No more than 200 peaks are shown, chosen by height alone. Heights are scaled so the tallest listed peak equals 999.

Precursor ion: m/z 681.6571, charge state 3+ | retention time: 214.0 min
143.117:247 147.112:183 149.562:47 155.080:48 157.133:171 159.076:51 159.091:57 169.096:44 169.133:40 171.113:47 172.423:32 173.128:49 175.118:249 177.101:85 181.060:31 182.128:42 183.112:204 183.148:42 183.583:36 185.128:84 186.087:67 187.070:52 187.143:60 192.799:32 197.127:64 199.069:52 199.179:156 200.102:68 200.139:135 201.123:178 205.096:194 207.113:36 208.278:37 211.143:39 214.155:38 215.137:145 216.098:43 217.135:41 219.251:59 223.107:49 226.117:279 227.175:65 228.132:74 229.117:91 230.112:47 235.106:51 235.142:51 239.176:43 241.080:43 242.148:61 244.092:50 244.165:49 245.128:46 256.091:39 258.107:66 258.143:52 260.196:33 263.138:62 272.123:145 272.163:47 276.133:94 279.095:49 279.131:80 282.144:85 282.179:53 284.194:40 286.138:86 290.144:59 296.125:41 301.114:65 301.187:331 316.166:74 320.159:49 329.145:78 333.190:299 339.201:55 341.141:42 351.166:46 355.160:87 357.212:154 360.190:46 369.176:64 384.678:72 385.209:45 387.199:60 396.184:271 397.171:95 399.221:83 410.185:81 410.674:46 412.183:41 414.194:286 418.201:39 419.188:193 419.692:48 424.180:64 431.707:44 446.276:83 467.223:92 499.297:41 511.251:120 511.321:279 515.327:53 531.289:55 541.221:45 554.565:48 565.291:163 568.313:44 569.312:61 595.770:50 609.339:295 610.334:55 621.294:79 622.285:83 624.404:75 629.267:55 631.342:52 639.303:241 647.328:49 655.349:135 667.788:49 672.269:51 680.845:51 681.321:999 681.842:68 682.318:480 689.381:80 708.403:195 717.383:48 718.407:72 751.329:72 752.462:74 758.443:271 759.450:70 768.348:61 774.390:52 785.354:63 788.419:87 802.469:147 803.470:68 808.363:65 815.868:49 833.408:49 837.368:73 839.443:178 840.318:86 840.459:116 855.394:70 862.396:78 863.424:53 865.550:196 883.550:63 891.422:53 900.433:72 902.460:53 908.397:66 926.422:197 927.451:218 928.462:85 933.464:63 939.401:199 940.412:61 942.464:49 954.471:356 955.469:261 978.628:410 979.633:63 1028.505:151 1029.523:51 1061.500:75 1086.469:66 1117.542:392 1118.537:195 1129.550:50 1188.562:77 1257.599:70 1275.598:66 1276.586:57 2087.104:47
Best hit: QVADPQESAYN(+0.98)MVYLWK, near certain
Chemical formula: C93H135N21O29S; Calculated monoisotopic mass: 2041.9455 Da; Precursor mass error: +1.9 ppm; Matched intensity: 28%; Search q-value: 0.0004; Neutral mass: 2041.949 Da; Order not shown by the fragments: Q1-V2, A3-D4
Identified fragments:
| m/z | ion |
|---|---|
| 147.112 | y1 |
| 159.091 | W immonium |
| 200.139 | a2 |
| 228.132 | b2 |
| 282.144 | b3-NH3 |
| 286.138 | int. VAD |
| 316.166 | y2-NH3 |
| 333.190 | y2 |
| 341.141 | int. DPQ |
| 355.160 | int. PQE |
| 396.184 | b4-H2O |
| 397.171 | b4-NH3 |
| 412.183 | int. ADPQ |
| 414.194 | b4 |
| 446.276 | y3 |
| 511.251 | b5 |
| 609.339 | y4 |
| 621.294 | b6-H2O |
| 622.285 | b6-NH3 |
| 639.303 | b6 |
| 708.403 | y5 |
| 751.329 | b7-NH3 |
| 768.348 | b7 |
| 837.368 | b8-H2O |
| 839.443 | y6 |
| 855.394 | b8 |
| 908.397 | b9-H2O |
| 926.422 | b9 |
| 954.471 | y7 |
| 955.469 | y7 13C |
| 1117.542 | y8 |
| 1118.537 | y8 13C |
| 1188.562 | y9 |
| 1257.599 | y10-H2O |
| 1275.598 | y10 |

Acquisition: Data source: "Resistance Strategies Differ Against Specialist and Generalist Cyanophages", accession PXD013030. Recorded for this sample: organism: Synechococcus; treatment: cyanophage infection. The proteins underwent trypsin digestion. Which instrument and fragmentation? Q Exactive and HCD.